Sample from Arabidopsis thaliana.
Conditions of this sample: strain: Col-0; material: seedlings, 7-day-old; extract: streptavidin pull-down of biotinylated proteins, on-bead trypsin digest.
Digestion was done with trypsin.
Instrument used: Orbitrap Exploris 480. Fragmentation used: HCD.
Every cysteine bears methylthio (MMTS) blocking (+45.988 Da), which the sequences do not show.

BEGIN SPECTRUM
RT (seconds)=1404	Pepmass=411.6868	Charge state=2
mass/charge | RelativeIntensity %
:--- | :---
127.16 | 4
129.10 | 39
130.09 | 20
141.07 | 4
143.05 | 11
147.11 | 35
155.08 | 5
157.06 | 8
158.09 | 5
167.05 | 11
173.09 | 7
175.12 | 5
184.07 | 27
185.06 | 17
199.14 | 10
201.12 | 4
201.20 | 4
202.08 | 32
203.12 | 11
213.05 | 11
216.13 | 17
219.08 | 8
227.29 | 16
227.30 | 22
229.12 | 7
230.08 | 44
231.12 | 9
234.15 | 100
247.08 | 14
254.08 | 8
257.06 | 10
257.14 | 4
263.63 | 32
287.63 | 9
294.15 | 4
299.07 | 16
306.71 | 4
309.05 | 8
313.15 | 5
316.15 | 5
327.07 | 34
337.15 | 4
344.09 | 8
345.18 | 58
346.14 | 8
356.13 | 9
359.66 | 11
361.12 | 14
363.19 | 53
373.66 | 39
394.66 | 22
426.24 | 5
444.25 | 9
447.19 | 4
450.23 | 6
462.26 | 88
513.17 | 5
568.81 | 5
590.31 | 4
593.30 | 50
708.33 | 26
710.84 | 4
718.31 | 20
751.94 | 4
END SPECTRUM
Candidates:
1) NDMVESK (near certain, 99%)
Elemental formula: C32H55N9O14S | Precursor error: +0.2 ppm | Protein match: Ras-related protein RABD1 (RABD1, Q9ZRE2) | Protein positions: 123-129 | Neutral mass: 821.359 Da | Order not shown by the fragments: none
Assigned peaks: 147.11 y1, 234.15 y2, 363.19 y3, 462.26 y4, 593.30 y5, 708.33 y6, 230.08 b2, 361.12 b3, 129.10 y1-H2O, 130.09 y1-NH3, 216.13 y2-H2O, 345.18 y3-H2O, 444.25 y4-H2O, 213.05 b2-NH3, 344.09 b3-NH3, 202.08 a2, 201.12 int. VE-CO, 203.12 int. MV-CO, 219.08 int. DM-CO, 229.12 int. VE, 231.12 int. MV, 247.08 int. DM, 316.15 int. VES, 346.14 int. DMV, 447.19 int. MVES